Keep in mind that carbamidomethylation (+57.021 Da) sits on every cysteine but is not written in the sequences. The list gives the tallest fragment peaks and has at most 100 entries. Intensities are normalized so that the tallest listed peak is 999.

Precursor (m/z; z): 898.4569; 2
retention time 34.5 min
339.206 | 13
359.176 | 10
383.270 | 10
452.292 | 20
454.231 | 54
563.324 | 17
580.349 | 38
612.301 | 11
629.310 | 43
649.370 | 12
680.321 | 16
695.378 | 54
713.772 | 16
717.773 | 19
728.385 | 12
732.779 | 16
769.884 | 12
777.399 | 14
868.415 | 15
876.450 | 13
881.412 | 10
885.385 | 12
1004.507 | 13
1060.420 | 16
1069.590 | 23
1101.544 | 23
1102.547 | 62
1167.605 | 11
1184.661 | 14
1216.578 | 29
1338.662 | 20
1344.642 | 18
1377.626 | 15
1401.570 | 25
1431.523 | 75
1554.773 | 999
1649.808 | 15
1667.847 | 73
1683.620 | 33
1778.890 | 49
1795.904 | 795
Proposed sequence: AGIPLQDPEFVQFHPT
Probability: 99%
Mods: none | Formula: C84H122N20O24 | Calculated monoisotopic mass: 1794.8941 Da | Share of listed intensity explained: 52% | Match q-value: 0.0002 | Neutral mass: 1794.899 Da | Specificity: one end was not made by the enzyme | Residues whose order the peaks leave open: A1-G2, E9-F10, Q12-T16
Assigned peaks:
339.21: b4
452.29: b5
454.23: internal PLQD
563.32: b6-NH3
580.35: b6
629.31: y5
695.38: b7
728.39: y6
1004.51: y8
1101.54: y9
1167.61: b11
1216.58: y10
1344.64: y11
1554.77: y13
1667.85: y14

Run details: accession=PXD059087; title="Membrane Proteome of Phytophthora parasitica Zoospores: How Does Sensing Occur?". Source organism: Phytophthora nicotianae. Digested with trypsin. Measured on timsTOF Pro.